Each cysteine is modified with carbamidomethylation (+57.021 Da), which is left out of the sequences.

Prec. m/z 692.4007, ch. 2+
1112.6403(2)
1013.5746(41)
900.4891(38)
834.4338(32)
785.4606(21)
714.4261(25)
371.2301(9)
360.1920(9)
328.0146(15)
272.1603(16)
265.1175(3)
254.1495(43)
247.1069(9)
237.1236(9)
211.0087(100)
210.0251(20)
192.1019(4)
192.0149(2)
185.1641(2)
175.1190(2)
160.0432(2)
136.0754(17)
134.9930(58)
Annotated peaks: y_1+ (175.12); b_3-H2O+ (254.15); b_3+ (272.16); b_4+ (371.23); y_7+ (714.43); y_8+ (785.46); y_9+ (900.49); y_10+ (1013.57); y_11+ (1112.64)
Candidate peptides:
- GTLVLDAGAVQALR (confidence 90%)
Mods: none | Calculated mass: 1382.7882 Da | Precursor error: -1.0 ppm | Source protein: Glutamate 5-kinase (proB, Q88Q07)

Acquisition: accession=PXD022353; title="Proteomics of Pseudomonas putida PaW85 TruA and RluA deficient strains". Source species: Pseudomonas putida KT2440. Conditions of this sample: strain: PaW85 (KT2440 isogenic); material: whole cells; genotype: truA deletion; medium: M9 glucose + casamino acids; time: mid-log phase. Digest: trypsin. Acquisition instrument: LTQ Orbitrap XL.